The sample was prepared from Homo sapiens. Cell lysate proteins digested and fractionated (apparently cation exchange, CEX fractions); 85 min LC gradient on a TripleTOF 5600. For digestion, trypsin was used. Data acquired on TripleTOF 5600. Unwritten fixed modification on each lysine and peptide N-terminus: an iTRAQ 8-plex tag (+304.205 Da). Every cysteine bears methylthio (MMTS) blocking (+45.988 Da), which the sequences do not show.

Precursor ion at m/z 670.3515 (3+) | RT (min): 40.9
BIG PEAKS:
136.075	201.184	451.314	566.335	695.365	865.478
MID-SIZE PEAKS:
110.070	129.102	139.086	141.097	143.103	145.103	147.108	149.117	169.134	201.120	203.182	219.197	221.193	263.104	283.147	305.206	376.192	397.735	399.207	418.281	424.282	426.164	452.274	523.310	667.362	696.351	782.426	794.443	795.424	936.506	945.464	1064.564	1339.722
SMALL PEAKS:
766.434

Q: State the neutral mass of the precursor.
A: With 1.00728 as the proton mass, (m/z − 1.00728) × 3 = 2008.033 Da.

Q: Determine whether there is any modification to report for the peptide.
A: Modifications to report: none.

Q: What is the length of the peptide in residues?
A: Residue count: 12.

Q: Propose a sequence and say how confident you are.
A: FNEVAAQYSEDK
Probability: 99%

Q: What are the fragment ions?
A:
mz,ion
136.075,imm. Y
424.282,a1
451.314,y1
452.274,b1
566.335,y2
667.362,a3
695.365,b3
766.434,a4
782.426,y4
794.443,b4
865.478,b5
936.506,b6
945.464,y5
1064.564,b7